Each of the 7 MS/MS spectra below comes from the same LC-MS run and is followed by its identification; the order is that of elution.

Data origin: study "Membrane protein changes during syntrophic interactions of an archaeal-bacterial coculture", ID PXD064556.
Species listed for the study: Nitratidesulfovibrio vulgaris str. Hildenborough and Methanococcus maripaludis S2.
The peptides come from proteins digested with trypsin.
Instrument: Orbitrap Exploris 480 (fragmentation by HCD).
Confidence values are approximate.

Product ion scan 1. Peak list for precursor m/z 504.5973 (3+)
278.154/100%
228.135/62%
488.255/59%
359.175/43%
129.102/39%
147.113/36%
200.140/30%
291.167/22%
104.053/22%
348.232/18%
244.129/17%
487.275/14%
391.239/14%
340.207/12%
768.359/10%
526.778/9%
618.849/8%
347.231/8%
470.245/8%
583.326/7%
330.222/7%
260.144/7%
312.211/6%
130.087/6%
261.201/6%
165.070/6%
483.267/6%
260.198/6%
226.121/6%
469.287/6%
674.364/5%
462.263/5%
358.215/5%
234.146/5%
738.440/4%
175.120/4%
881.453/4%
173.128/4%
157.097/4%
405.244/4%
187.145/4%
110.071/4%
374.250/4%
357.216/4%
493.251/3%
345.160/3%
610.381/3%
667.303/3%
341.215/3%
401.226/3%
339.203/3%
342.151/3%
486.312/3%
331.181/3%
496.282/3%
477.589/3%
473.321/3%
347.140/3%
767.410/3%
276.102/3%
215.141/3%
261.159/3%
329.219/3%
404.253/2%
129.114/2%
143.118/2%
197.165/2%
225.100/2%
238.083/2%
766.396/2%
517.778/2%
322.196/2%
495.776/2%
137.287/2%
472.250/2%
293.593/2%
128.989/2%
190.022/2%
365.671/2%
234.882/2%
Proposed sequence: M[Oxidation]QALENAGAHVAKR, probable
Precursor error: +1.7 ppm
Assignments: 175.120 -> y1, 374.250 -> y3, 473.321 -> y4, 610.381 -> y5, 341.215 -> y6++, 738.440 -> y7, 405.244 -> y8++, 462.263 -> y9++, 583.326 -> y11++, 618.849 -> y12++, 276.102 -> b2, 347.140 -> b3, 517.778 -> y10-H2O++, 674.364 -> y13-NH3++, 483.267 -> p-CH4SO+++, 104.053 -> imm(M), 110.071 -> imm(H), 129.114 -> imm(R)

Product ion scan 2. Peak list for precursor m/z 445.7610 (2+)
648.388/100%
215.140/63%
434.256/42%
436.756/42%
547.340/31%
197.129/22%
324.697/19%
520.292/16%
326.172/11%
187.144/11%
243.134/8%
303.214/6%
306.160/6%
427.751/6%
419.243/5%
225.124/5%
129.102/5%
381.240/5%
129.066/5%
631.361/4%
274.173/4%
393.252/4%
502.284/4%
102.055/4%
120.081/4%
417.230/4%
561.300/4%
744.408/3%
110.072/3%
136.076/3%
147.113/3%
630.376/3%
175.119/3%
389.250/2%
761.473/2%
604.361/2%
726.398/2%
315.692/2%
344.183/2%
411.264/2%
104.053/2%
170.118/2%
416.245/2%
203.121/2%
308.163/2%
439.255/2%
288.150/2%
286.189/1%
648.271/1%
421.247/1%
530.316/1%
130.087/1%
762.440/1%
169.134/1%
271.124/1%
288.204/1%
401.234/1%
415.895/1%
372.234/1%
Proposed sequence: EITIMRK, secure
Precursor error: +2.2 ppm
Assignments: 147.113 -> y1, 303.214 -> y2, 434.256 -> y3, 547.340 -> y4, 274.173 -> y4++, 648.388 -> y5, 324.697 -> y5++, 761.473 -> y6, 381.240 -> y6++, 243.134 -> b2, 344.183 -> b3, 744.408 -> b6, 129.102 -> y1-H2O, 130.087 -> y1-NH3, 286.189 -> y2-NH3, 416.245 -> y3-H2O, 417.230 -> y3-NH3, 530.316 -> y4-NH3, 630.376 -> y5-H2O, 631.361 -> y5-NH3, 315.692 -> y5-H2O++, 372.234 -> y6-H2O++, 225.124 -> b2-H2O, 326.172 -> b3-H2O, 439.255 -> b4-H2O, 726.398 -> b6-H2O, 102.055 -> a1, 215.140 -> a2, 436.756 -> p-H2O++, 288.150 -> internal MR, 401.234 -> internal IMR, 502.284 -> internal TIMR, 104.053 -> imm(M)

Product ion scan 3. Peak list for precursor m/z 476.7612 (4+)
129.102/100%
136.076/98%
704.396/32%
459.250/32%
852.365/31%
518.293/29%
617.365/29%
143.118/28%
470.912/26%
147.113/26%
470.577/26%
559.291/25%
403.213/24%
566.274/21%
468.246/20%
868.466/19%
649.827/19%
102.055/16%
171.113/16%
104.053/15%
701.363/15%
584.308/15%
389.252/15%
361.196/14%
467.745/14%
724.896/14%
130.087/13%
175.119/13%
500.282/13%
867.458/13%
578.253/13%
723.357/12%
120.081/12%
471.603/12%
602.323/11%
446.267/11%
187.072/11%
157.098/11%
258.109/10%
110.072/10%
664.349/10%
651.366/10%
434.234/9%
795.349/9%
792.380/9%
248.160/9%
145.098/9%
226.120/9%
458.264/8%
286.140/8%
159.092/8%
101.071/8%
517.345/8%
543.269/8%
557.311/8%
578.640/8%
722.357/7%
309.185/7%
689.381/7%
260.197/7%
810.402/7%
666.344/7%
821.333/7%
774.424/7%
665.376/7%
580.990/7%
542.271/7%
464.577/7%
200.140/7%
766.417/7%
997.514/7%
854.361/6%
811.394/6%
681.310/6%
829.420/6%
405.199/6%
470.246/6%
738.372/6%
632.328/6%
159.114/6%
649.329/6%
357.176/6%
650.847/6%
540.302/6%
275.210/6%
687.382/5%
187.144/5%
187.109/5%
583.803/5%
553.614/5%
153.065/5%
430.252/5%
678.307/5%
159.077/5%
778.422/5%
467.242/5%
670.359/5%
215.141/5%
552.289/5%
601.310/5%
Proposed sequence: VADAVAKQDDM[Oxidation]KVIGVTK, secure
Precursor error: +3.8 ppm
Assignments: 147.113 -> y1, 248.160 -> y2, 517.345 -> y5, 446.267 -> y8++, 689.381 -> y12++, 724.896 -> y13++, 774.424 -> y14++, 540.302 -> y15+++, 867.458 -> y16++, 578.640 -> y16+++, 434.234 -> y16++++, 602.323 -> y17+++, 171.113 -> b2, 286.140 -> b3, 357.176 -> b4, 129.102 -> y1-H2O, 130.087 -> y1-NH3, 552.289 -> y10-H2O++, 766.417 -> b8-NH3, 143.118 -> a2, 101.071 -> imm(Q), 104.053 -> imm(M)
Probably mixed in: VGNDYPMR, charge 2, m/z 476.22; its peaks: 157.098 -> b2, 175.119 -> y1, 403.213 -> y3, 566.274 -> y4, 795.349 -> y6, 852.365 -> y7

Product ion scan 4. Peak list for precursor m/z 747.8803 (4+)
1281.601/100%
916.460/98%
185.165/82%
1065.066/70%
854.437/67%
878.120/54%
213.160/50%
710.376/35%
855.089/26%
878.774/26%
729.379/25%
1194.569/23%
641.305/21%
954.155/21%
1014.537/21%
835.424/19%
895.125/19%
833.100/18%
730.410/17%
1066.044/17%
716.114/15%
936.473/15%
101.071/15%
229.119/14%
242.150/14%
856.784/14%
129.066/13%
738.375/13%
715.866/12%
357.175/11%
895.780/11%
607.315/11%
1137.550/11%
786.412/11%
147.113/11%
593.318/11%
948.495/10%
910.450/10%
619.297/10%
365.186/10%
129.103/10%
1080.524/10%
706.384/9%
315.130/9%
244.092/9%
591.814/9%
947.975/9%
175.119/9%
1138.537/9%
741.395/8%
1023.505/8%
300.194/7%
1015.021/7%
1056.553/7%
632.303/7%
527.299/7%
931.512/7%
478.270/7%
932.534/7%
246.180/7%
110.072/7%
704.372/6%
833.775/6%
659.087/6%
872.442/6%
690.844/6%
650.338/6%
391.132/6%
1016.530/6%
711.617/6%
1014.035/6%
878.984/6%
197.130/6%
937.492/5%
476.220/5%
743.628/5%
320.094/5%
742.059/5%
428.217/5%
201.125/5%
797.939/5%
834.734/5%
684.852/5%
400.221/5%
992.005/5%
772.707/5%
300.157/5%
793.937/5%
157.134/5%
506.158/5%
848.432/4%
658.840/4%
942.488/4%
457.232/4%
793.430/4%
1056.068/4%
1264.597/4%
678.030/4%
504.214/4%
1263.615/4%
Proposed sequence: GALDAGM[Oxidation]DIPHGDKIIADEERLNGTHVK, secure
Precursor error: +5.0 ppm
Assignments: 147.113 -> y1, 246.180 -> y2, 527.299 -> y9++, 591.814 -> y10++, 684.852 -> y12++, 741.395 -> y13++, 797.939 -> y14++, 1016.530 -> y18++, 678.030 -> y18+++, 1065.066 -> y19++, 710.376 -> y19+++, 786.412 -> y21+++, 835.424 -> y22+++, 854.437 -> y23+++, 878.120 -> y24+++, 916.460 -> y25+++, 954.155 -> y26+++, 715.866 -> y26++++, 129.066 -> b2, 242.150 -> b3, 357.175 -> b4, 428.217 -> b5, 129.103 -> y1-H2O, 1056.068 -> y19-H2O++, 1056.553 -> y19-NH3++, 101.071 -> a2, 400.221 -> a5, 743.628 -> p-NH3++++, 244.092 -> internal DAG, 300.157 -> internal ALD, 320.094 -> internal GM[Oxidation]D, 391.132 -> internal DAGM[Oxidation], 110.072 -> imm(H), 716.114 -> y26++++ iso1
Probably mixed in: IVSGGGSTEVELSMK, charge 2, m/z 747.38; its peaks: 213.160 -> b2, 300.194 -> b3, 365.186 -> y3, 478.270 -> y4, 607.315 -> y5, 706.384 -> y6, 936.473 -> y8, 1023.505 -> y9, 1080.524 -> y10, 1137.550 -> y11, 1194.569 -> y12, 1281.601 -> y13

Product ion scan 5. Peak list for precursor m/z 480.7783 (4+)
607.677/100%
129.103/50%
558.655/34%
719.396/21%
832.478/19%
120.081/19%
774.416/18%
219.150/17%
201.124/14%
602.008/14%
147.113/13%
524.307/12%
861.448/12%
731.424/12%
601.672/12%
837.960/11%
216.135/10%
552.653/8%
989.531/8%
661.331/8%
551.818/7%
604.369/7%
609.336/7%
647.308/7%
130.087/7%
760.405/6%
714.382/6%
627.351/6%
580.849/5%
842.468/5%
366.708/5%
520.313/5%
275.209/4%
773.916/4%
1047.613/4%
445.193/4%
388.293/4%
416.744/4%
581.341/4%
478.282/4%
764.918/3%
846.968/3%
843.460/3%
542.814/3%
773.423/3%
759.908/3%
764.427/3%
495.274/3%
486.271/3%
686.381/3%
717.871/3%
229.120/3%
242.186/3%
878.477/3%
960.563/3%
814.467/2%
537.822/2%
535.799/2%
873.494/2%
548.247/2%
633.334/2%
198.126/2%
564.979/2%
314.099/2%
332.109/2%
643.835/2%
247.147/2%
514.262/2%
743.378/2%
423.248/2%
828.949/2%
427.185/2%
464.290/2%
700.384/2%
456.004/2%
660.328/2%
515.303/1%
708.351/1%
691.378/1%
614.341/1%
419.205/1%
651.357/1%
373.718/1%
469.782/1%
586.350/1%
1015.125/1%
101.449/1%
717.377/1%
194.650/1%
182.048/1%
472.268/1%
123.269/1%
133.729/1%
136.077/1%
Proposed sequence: VFDREILSKIDSELKK, secure
Precursor error: +5.9 ppm
Assignments: 147.113 -> y1, 275.209 -> y2, 388.293 -> y3, 194.650 -> y3++, 604.369 -> y5, 719.396 -> y6, 832.478 -> y7, 416.744 -> y7++, 960.563 -> y8, 1047.613 -> y9, 524.307 -> y9++, 580.849 -> y10++, 520.313 -> y13+++, 558.655 -> y14+++, 607.677 -> y15+++, 247.147 -> b2, 647.308 -> b5, 760.405 -> b6, 873.494 -> b7, 129.103 -> y1-H2O, 130.087 -> y1-NH3, 586.350 -> y5-H2O, 814.467 -> y7-H2O, 515.303 -> y9-H2O++, 743.378 -> b6-NH3, 535.799 -> b9-H2O++, 878.477 -> b15-H2O++, 219.150 -> a2, 198.126 -> internal SK-H2O, 201.124 -> internal LS, 216.135 -> internal SK, 229.120 -> internal ID, 242.186 -> internal KI, 314.099 -> internal DSE-H2O, 332.109 -> internal DSE, 419.205 -> internal FDR, 445.193 -> internal IDSE, 514.262 -> internal DREI, 548.247 -> internal FDRE, 120.081 -> imm(F)

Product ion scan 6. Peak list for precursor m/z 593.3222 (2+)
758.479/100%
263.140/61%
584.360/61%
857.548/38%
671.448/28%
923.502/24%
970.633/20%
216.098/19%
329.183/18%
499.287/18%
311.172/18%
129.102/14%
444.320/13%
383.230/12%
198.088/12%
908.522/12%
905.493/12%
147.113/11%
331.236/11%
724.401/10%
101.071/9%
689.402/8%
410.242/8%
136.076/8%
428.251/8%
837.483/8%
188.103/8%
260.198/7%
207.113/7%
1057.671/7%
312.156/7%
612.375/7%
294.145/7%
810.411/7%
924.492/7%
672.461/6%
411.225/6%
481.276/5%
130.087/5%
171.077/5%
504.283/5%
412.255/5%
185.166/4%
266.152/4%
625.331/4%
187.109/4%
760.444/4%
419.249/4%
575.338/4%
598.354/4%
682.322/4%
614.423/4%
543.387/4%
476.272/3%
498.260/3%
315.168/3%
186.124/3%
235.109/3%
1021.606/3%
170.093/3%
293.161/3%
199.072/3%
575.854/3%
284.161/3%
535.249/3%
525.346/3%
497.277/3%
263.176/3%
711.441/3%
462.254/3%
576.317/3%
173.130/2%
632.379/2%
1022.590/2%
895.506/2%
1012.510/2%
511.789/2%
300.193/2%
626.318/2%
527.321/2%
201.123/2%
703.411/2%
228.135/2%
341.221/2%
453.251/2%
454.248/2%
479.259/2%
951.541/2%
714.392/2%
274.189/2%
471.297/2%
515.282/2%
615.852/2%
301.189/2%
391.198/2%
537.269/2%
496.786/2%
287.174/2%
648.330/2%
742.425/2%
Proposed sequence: YAGKDFKIPF, secure
Precursor error: +5.8 ppm
Assignments: 263.140 -> y2, 951.541 -> y8, 476.272 -> y8++, 511.789 -> y9++, 235.109 -> b2, 535.249 -> b5, 682.322 -> b6, 810.411 -> b7, 923.502 -> b8, 462.254 -> b8++, 905.493 -> b8-H2O, 453.251 -> b8-H2O++, 207.113 -> a2, 895.506 -> a8, 136.076 -> imm(Y)
Probably mixed in: QSLVSGAVLAIK, charge 2, m/z 593.37; its peaks: 147.113 -> y1, 216.098 -> b2, 260.198 -> y2, 329.183 -> b3, 331.236 -> y3, 428.251 -> b4, 444.320 -> y4, 515.282 -> b5, 543.387 -> y5, 614.423 -> y6, 671.448 -> y7, 758.479 -> y8, 857.548 -> y9, 970.633 -> y10, 1057.671 -> y11

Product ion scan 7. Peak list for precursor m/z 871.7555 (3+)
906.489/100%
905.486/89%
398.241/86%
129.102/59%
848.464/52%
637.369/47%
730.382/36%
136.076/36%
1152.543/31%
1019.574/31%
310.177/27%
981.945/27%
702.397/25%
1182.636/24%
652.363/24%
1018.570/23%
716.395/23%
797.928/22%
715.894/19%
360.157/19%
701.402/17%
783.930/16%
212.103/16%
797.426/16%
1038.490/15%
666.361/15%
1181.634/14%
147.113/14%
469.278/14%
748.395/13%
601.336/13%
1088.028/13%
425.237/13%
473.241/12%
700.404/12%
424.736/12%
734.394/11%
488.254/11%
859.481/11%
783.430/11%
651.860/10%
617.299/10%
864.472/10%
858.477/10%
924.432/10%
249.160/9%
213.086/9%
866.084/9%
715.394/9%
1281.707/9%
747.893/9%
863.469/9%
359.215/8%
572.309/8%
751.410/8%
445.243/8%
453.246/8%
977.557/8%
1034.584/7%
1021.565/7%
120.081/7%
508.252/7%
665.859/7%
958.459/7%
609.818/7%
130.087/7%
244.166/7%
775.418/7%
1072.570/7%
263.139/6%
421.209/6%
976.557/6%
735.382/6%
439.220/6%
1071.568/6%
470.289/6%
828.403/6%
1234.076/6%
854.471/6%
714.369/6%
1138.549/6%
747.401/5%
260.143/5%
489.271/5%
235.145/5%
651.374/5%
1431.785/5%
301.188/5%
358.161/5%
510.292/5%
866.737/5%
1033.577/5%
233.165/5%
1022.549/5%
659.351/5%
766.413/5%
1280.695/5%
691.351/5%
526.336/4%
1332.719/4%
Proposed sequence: MFASHRLDNDRELFDDIVEYK, probable
Precursor error: +4.5 ppm
Assignments: 147.113 -> y1, 310.177 -> y2, 439.220 -> y3, 651.374 -> y5, 828.403 -> y13++, 958.459 -> b8, 924.432 -> b15++, 981.945 -> b16++, 1038.490 -> b17++, 1088.028 -> b18++, 1152.543 -> b19++, 1234.076 -> b20++, 129.102 -> y1-H2O, 130.087 -> y1-NH3, 421.209 -> y3-H2O, 748.395 -> y6-H2O, 866.084 -> p-NH3+++, 120.081 -> imm(F), 136.076 -> imm(Y)
Probably mixed in: KMVEEIKPDFIVYIGPNPAAPGPK, charge 3, m/z 870.81; its peaks: 244.166 -> y2, 260.143 -> b2, 301.188 -> y3, 359.215 -> b3, 398.241 -> y4, 469.278 -> y5, 488.254 -> b4, 617.299 -> b5, 637.369 -> y7, 730.382 -> b6, 751.410 -> y8, 848.464 -> y9, 858.477 -> b7, 905.486 -> y10, 1018.570 -> y11, 1181.634 -> y12